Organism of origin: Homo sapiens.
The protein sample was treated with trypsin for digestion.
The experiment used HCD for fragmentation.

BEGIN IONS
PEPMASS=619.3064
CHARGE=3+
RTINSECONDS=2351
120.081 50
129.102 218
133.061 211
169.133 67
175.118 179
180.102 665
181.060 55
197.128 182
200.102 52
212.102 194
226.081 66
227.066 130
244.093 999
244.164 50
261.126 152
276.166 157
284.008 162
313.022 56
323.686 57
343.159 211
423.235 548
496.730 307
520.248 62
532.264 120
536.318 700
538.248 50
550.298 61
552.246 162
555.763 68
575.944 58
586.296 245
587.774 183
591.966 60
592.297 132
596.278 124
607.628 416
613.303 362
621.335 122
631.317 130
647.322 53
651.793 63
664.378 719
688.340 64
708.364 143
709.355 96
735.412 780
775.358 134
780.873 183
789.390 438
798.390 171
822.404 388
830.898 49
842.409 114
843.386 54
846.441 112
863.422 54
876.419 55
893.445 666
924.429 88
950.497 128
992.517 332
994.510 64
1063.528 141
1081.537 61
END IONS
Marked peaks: y1 +R at 175.118 | y2 +T at 276.166 | y3 +F at 423.235 | y4 +L at 536.318 | y5 +Q at 664.378 | y6 +A at 735.412 | y8 +SQ at 950.497 | y9 +M at 1081.537 | y13^2 at 798.390 | b2 +LM[+15.9949] at 261.126 | b6 at 775.358 | y5-H2O^2 at 323.686 | y7-NH3 at 846.441 | y9-H2O at 1063.528 | y9-H2O^2 at 532.264 | y13-H2O^2 at 789.390 | b2-CH4SO at 197.128 | b7-CH4SO at 842.409 | b9-H2O^2 at 552.246 | b10-H2O^2 at 587.774 | b11-H2O^2 at 651.793 | precursor-H2O^3 at 613.303 | QA internal at 200.102 | imm. F at 120.081
ID: LM[+15.9949]KEEQMSQAQLFTR
Match confidence: high
Modified residues: oxidation on M2
Formula: C78H130N22O26S2
Matched intensity: 44%
Bond coverage: 9 of 14
Stretches of unproven order: L1-M2, K3-Q6, S8-Q9